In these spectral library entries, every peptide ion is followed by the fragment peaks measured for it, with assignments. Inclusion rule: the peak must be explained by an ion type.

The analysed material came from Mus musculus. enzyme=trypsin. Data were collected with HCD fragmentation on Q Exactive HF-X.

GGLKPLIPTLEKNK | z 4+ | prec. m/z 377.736
129.102 100 y1-H2O
147.113 15 y1
171.113 34 internal GL
183.149 16 internal PL-CO
199.108 22 internal PT
211.144 22 internal PL
261.155 18 y2
277.164 11 y7^3
339.239 17 internal LKP
356.230 7 b4
389.250 12 y3
406.236 7 y7-H2O^2
406.732 8 y7-NH3^2
415.242 54 y7^2
453.279 9 b5
518.293 17 y4
538.371 12 a6
566.366 94 b6
631.377 30 y5
679.448 3 b7
714.414 4 y6-H2O
732.424 35 y6
812.446 1 y7-NH3
829.475 7 y7
942.553 1 y8
ID confidence: very high, 99%

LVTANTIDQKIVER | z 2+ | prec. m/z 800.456
175.119 62 y1
185.165 97 a2
201.123 13 internal VT
213.160 76 b2
216.098 15 internal NT
287.134 24 y2-NH3
296.197 22 b3-H2O
304.161 20 y2
314.207 34 b3
367.232 21 b4-H2O
385.246 9 b4
388.183 11 internal TANT
403.230 37 y3
485.276 5 internal IDQK
516.313 28 y4
551.319 8 y9^2
582.319 10 b6-H2O
599.828 9 y10-NH3^2
608.338 23 y10^2
643.856 26 y11^2
685.873 25 y12-NH3^2
694.381 100 y12^2
772.472 39 y6
791.449 13 precursor-H2O^2
791.956 24 precursor-H2O^2+i
887.495 69 y7
1000.583 49 y8
1101.632 42 y9
1197.658 10 y10-H2O
1215.671 58 y10
1269.685 7 y11-NH3
1286.706 30 y11
1370.725 13 y12-NH3
1387.750 47 y12
ID confidence: very high, 99%

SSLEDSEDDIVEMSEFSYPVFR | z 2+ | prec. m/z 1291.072
189.087 2 internal SE-CO
197.129 2 internal PV
199.072 3 internal SE-H2O
201.125 5 internal SL
217.082 4 internal SE
243.134 9 internal LE
270.145 20 b3-H2O
288.157 7 b3
314.098 4 internal EDS-H2O
322.187 13 y2
332.108 5 internal EDS
358.163 9 internal LED
399.186 5 b4-H2O
417.199 11 b4
445.190 6 internal SLED
447.135 6 internal DSED
501.287 8 y4-NH3
514.214 8 b5-H2O
518.310 100 y4
532.224 14 b5
601.243 5 b6-H2O
619.254 6 b6
681.373 24 y5
730.287 6 b7-H2O
748.300 6 b7
768.405 37 y6
845.316 3 b8-H2O
863.325 6 b8
915.475 34 y7
960.339 11 b9-H2O
978.350 21 b9
1044.516 20 y8
1091.437 12 b10
1131.548 60 y9
1190.508 6 b11
1262.589 47 y10
1373.629 8 y11-H2O
1391.631 85 y11
1490.702 79 y12
1603.783 16 y13
1718.816 17 y14
1833.855 24 y15
1944.858 2 y16-H2O
1962.863 9 y16
2049.904 12 y17
2164.949 8 y18
ID confidence: very high, 99%

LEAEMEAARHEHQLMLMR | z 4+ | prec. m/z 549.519
173.092 43 internal EA-CO
175.119 44 y1
183.076 10 internal EA-H2O
201.087 38 internal EA
215.139 100 a2
243.134 41 b2
330.130 6 internal EAE
332.127 6 internal AEM
373.187 7 internal QLM
419.245 10 y3
464.750 11 y7^2
584.956 10 y14^3
651.648 29 y16^3
663.367 39 y5
746.885 31 y12^2
791.426 30 y6
811.406 33 y13^2
876.926 51 y14^2
928.486 16 y7
941.441 18 y15^2
ID confidence: very high, 99%